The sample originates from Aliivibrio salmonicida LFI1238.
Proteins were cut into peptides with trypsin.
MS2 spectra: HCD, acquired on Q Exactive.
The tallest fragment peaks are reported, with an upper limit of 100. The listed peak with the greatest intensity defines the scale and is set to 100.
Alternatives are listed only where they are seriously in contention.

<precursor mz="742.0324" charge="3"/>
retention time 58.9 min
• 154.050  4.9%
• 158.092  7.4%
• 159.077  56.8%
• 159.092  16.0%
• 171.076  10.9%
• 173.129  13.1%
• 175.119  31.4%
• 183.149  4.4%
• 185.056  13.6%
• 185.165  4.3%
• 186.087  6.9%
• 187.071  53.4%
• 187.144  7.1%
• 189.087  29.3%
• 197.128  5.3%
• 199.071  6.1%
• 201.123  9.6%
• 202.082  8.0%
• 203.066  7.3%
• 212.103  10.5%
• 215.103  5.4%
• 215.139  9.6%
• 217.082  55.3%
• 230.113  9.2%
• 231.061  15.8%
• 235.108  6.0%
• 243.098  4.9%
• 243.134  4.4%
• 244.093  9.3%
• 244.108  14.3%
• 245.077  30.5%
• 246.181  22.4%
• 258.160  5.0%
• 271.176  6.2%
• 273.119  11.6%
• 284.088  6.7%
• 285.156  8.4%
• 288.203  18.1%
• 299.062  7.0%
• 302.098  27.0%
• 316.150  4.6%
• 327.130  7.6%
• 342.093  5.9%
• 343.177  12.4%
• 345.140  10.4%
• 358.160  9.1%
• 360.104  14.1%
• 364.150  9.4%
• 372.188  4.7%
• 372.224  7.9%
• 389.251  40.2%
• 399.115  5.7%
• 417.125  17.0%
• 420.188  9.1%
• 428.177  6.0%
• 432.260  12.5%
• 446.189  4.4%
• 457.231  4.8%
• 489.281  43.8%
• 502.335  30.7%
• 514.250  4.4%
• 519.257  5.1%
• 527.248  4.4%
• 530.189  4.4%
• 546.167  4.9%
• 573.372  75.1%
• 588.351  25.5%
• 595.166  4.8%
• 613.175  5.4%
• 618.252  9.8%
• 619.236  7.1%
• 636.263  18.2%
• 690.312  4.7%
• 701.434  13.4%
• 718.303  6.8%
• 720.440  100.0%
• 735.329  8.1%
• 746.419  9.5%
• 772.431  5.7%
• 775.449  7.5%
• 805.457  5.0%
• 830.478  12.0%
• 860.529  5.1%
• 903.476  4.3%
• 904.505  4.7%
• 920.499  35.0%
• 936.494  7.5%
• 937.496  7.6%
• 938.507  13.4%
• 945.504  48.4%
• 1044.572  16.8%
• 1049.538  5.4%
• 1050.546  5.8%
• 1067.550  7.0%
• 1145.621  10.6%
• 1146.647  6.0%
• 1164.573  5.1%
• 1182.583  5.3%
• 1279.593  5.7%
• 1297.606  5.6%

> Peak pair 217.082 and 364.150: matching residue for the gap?
A residue mass of 147.068, that of phenylalanine (F), matches the observed gap of 147.068.

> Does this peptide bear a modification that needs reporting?
No reportable modification.

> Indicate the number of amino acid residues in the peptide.
Its length is 20 residues.

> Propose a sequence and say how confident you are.
SEFSNAVTDQTVDELVGWVK
ID confidence: firm
Also possible: n/a

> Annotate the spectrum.
W immonium (159.092), a2 (189.087), b2-H2O (199.071), b2 (217.082), y2 (246.181), internal SNA (273.119), internal NAV (285.156), internal VTD (316.150), internal TDQ-H2O (327.130), internal VGW (343.177), internal TDQ (345.140), internal DEL (358.160), b3 (364.150), internal SNAV (372.188), internal FSNA (420.188), y3 (432.260), internal TDQT (446.189), internal VDEL (457.231), y4 (489.281), y5 (588.351), b6-H2O (618.252), b6-NH3 (619.236), b6 (636.263), y6 (701.434), b7-NH3 (718.303), b7 (735.329), y7 (830.478), y8 (945.504), y9 (1044.572), y10 (1145.621)

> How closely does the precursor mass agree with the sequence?
Referenced to the computed m/z of 742.0305, the error is +2.6 ppm.

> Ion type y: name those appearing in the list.
y2, y3, y4, y5, y6, y7, y8, y9 and y10.

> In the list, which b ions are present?
b2, b3, b6 and b7.

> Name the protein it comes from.
Chromosome partition protein MukF (mukF, B6ERZ9), residues 2 to 21.